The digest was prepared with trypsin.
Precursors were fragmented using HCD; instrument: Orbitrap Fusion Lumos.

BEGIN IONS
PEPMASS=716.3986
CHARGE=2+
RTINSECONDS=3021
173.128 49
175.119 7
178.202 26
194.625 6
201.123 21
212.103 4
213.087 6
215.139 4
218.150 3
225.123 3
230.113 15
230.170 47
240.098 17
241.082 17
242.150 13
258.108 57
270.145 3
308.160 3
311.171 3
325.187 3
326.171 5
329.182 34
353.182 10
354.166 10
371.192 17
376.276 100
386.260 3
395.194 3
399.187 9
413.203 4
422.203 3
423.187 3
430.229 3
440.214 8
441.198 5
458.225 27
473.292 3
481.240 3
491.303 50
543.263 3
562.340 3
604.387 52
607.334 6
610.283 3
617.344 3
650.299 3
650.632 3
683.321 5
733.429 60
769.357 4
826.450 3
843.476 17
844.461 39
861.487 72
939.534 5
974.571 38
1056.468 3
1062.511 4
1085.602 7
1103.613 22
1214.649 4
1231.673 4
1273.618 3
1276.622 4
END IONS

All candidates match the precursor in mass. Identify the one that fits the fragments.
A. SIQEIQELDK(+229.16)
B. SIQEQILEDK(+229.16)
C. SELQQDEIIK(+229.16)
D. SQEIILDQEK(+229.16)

It is A, SIQEIQELDK(+229.16).

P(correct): 0.99
Assignments: 173.128 = a2, 201.123 = b2, 230.113 = internal-QE-CO, 230.170 = intact tag, 240.098 = internal-QE-H2O, 242.150 = internal-IQ, 258.108 = internal-QE, 311.171 = b3-H2O, 329.182 = b3, 353.182 = internal-IQE-H2O, 371.192 = internal-IQE, 376.276 = y1, 430.229 = a4, 440.214 = b4-H2O, 441.198 = b4-NH3, 458.225 = b4, 473.292 = y2-H2O, 491.303 = y2, 604.387 = y3, 607.334 = y8-H2O^2, 733.429 = y4, 843.476 = y5-H2O, 844.461 = y5-NH3, 861.487 = y5, 974.571 = y6, 1085.602 = y7-H2O, 1103.613 = y7, 1214.649 = y8-NH3, 1231.673 = y8